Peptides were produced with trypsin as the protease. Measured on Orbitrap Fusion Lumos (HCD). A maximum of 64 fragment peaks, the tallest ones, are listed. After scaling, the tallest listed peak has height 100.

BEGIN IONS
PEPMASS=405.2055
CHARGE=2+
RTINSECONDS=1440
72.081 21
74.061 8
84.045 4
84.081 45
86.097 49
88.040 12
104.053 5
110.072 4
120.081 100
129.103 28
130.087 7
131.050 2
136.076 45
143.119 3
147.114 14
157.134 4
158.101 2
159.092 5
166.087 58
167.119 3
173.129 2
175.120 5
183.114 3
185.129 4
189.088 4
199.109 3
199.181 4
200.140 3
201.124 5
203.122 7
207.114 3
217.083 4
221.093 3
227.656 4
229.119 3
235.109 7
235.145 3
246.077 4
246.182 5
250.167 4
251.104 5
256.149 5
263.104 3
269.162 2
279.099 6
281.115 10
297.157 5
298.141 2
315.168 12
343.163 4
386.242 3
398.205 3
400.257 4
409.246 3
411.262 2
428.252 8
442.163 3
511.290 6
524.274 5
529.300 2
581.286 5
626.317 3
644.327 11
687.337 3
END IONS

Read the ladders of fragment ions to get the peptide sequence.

The 2+ precursor ion, m/z 405.2055, has neutral mass 808.396 Da.

b fragments, read from the N-terminus, starting with one proton (1.007):
b2 200.140: +199.133 = a gap (could be A + K, in either order)
b3 315.168: +115.028 = D
b4 428.252: +113.084 = L/I
b5 529.300: +101.048 = T
b6 644.327: +115.027 = D
End of the b ladder to MH+ - H2O: 147.07 = F

These steps get as far as (199.133 Da)DLTDF, leaving the gaps open. Leu and Ile weigh the same, so both are written L.

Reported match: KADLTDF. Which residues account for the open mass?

KA weighs 199.132, for the gap of 199.133.
Its calculated mass is 808.397 Da, and the precursor gives 808.396.

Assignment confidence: secure, 98%
Labelled peaks:
* 166.09 = y1
* 281.12 = y2
* 200.14 = b2
* 315.17 = b3
* 428.25 = b4
* 529.30 = b5
* 644.33 = b6
* 263.10 = y2-H2O
* 183.11 = b2-NH3
* 297.16 = b3-H2O
* 298.14 = b3-NH3
* 511.29 = b5-H2O
* 256.15 = b5-H2O^2+
* 626.32 = b6-H2O
* 400.26 = a4
* 189.09 = int. TD-CO
* 201.12 = int. DL-CO
* 217.08 = int. TD
* 229.12 = int. DL
* 74.06 = Imm-T
* 84.08 = Imm-K-NH3
* 86.10 = Imm-L/I
* 88.04 = Imm-D
* 120.08 = Imm-F